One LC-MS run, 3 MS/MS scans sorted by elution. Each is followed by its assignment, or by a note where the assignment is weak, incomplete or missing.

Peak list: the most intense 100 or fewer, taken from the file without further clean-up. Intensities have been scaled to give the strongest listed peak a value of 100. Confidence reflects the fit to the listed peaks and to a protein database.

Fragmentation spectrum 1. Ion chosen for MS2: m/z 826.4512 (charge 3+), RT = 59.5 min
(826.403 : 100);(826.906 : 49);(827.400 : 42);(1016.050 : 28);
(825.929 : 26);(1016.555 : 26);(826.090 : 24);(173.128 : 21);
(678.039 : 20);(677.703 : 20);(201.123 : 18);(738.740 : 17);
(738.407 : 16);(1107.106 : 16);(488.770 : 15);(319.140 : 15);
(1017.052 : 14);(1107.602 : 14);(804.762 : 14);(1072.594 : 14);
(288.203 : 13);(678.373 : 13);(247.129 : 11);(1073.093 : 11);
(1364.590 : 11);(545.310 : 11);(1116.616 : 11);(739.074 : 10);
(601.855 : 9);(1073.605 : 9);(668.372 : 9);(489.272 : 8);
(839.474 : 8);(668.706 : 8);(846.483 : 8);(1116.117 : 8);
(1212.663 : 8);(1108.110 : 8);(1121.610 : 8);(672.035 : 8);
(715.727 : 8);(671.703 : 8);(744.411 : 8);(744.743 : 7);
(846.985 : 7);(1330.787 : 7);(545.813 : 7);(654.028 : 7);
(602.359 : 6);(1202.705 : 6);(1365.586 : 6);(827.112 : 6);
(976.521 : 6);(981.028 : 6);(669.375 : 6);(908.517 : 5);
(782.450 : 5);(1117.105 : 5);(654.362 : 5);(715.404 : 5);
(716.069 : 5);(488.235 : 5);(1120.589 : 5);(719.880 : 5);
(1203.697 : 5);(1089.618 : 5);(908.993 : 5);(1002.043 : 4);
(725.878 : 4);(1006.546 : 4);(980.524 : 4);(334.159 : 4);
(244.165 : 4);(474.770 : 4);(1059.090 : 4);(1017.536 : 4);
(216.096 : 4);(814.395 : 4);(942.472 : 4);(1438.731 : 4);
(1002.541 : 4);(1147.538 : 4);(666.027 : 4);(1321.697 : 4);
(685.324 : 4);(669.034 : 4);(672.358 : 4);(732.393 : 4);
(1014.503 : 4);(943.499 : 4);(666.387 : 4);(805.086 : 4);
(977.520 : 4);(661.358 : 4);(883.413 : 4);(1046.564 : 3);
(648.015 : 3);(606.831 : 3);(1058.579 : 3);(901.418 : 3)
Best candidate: RTSPQVLGHILKPGTTESGALSLD
Probability: 99%
Matched intensity: 30%
Bonds covered: 11 of 23
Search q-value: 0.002
Taxon: Mus musculus
Fragment ions:
216.096 → int. SGA
247.129 → y2
334.159 → y3
488.770 → b9 2+
489.272 → b9 2+ M+1
545.310 → b10 2+
545.813 → b10 2+ M+1
601.855 → b11 2+
602.359 → b11 2+ M+1
782.450 → b7
839.474 → b8
908.517 → b17 2+
943.499 → b18-NH3 2+
976.521 → b9
977.520 → b9 M+1
980.524 → b19 2+
981.028 → b19 2+ M+1
1016.050 → b20 2+
1016.555 → b20 2+ M+1
1017.052 → b20 2+ M+2
1058.579 → y21-NH3 2+
1059.090 → y21-NH3 2+ M+1
1072.594 → b21 2+
1073.093 → b21 2+ M+1
1089.618 → b10
1107.106 → b22-H2O 2+
1107.602 → b22-H2O 2+ M+1
1108.110 → b22-H2O 2+ M+2
1116.117 → b22 2+
1116.616 → b22 2+ M+1
1147.538 → y12
1202.705 → b11
1330.787 → b12

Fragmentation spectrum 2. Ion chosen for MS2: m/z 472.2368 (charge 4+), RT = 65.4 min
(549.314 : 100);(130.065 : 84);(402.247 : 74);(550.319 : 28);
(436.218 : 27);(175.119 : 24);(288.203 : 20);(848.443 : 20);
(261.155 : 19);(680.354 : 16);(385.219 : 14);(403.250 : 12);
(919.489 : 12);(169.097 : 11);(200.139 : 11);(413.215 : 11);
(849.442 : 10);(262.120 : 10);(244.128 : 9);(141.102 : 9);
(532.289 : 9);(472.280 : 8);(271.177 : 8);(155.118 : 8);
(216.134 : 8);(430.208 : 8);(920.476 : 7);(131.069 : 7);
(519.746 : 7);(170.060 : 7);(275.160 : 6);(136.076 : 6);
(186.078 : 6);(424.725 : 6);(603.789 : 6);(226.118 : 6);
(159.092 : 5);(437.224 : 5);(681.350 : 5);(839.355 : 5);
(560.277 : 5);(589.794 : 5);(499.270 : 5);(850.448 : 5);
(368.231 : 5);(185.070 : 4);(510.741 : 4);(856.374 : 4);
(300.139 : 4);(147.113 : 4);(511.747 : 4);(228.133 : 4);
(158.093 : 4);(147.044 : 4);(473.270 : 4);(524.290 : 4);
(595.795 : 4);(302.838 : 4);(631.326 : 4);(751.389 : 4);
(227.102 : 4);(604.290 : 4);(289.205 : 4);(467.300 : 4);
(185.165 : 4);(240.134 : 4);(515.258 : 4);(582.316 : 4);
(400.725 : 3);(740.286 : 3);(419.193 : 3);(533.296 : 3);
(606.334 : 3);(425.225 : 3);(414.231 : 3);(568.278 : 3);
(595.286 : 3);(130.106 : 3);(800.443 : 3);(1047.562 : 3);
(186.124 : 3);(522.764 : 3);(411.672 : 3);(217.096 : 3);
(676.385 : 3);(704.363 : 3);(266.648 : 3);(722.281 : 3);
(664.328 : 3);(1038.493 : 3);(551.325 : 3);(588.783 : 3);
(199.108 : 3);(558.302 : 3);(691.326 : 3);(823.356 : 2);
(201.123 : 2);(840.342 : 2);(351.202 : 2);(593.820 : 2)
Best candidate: KDW(diox)YDVKAPAMFNIR
Probability: 50%
Fragment ions:
136.076 → imm(Y)
141.102 → int. AP-CO
158.093 → y1-NH3
159.092 → imm(W)
169.097 → int. AP
175.119 → y1
200.139 → int. KA
216.134 → a2
226.118 → b2-H2O
227.102 → b2-NH3
228.133 → int. NI
240.134 → int. APA
244.128 → b2
262.120 → int. FN
266.648 → y4-NH3 2+
271.177 → y2-NH3
275.160 → y4 2+
288.203 → y2
289.205 → y2 M+1
300.139 → int. PAM
368.231 → int. KAPA
385.219 → y3-NH3
402.247 → y3
403.250 → y3 M+1
411.672 → b6-NH3 2+
414.231 → int. DVKA
424.725 → y7 2+
425.225 → y7 2+ M+1
510.741 → b8-H2O 2+
519.746 → b8 2+
524.290 → y9 2+
532.289 → y4-NH3
533.296 → y4-NH3 M+1
549.314 → y4
550.319 → y4 M+1
551.325 → y4 M+2
568.278 → b9 2+
595.286 → b10-NH3 2+
603.789 → b10 2+
604.290 → b10 2+ M+1
680.354 → y5
704.363 → y12-NH3 2+
722.281 → b5-H2O
740.286 → b5
751.389 → y6
839.355 → b6
848.443 → y7
849.442 → y7 M+1
850.448 → y7 M+2
919.489 → y8
1038.493 → b8
1047.562 → y9

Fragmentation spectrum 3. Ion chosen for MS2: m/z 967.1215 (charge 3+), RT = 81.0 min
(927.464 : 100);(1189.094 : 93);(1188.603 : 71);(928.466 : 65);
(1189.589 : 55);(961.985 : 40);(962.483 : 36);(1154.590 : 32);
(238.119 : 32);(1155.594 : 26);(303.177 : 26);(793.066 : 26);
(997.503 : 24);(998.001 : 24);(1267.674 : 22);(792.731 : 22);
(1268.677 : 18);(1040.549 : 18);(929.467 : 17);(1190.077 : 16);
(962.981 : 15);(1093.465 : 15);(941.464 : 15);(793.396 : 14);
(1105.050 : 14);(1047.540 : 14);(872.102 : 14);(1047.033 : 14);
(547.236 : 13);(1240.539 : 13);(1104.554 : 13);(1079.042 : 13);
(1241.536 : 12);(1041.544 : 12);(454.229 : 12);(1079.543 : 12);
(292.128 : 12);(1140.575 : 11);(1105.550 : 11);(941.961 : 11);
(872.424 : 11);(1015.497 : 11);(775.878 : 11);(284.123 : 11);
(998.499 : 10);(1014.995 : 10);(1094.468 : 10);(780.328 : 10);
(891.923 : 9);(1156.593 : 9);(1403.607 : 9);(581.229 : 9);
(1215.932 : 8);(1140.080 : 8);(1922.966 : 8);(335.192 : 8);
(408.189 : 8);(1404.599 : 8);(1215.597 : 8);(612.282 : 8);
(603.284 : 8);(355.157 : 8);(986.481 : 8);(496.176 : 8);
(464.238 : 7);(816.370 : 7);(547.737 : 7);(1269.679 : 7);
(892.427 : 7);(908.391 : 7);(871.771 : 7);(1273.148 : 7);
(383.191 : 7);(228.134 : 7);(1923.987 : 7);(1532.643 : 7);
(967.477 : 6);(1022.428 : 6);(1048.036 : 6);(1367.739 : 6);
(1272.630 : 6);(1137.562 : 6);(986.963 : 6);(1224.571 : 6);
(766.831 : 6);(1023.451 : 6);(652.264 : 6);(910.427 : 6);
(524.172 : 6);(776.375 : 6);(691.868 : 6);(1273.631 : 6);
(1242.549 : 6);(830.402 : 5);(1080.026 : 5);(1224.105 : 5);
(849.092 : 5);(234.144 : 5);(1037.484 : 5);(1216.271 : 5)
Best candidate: STS(ph)PAPADVAPAQEDLRTFSWASVTSK
Probability: 50%
Alternatives: S(ph)TSPAPADVAPAQEDLRTFSWASVTSK (prob. 40%); ST(ph)SPAPADVAPAQEDLRTFSWASVTSK (prob. 10%)
The fragments leave the site open.
Taxon: Mus musculus
Fragment ions (top candidate):
234.144 → y2
284.123 → int. PAD
335.192 → y3
355.157 → b4-H3PO4
383.191 → int. PADV
454.229 → int. PADVA
496.176 → a5
524.172 → b5
691.868 → y12 2+
961.985 → y17 2+
962.483 → y17 2+ M+1
962.981 → y17 2+ M+2
997.503 → y18 2+
998.001 → y18 2+ M+1
998.499 → y18 2+ M+2
1047.033 → y19 2+
1047.540 → y19 2+ M+1
1048.036 → y19 2+ M+2
1104.554 → y20 2+
1105.050 → y20 2+ M+1
1105.550 → y20 2+ M+2
1140.080 → y21 2+
1140.575 → y21 2+ M+1
1188.603 → y22 2+
1189.094 → y22 2+ M+1
1189.589 → y22 2+ M+2
1224.105 → y23 2+
1224.571 → b23-H2O 2+
1272.630 → y24 2+
1922.966 → y17

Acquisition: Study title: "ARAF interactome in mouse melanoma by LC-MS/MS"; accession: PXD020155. Material from Mus musculus was analysed. The study asks which proteins bind ARAF in NRAS-mutated mouse melanoma cells. Endogenous ARAF was immunoprecipitated from ARAF-only cells (BRAF and CRAF double knockout, 5 replicates) and from control cells with shRNA knockdown of ARAF (4 replicates). The immune complexes were compared by label-free quantitative LC-MS/MS. Sample conditions: strain: NRAS-mutated mouse melanoma cells; material: cultured melanoma cells; medium: HAM F-12 with 10% fetal bovine serum; extract: anti-ARAF immunoprecipitation, on-bead tryptic digest. The proteins underwent trypsin digestion. Mass spectrometer Q Exactive HF-X, fragmentation HCD.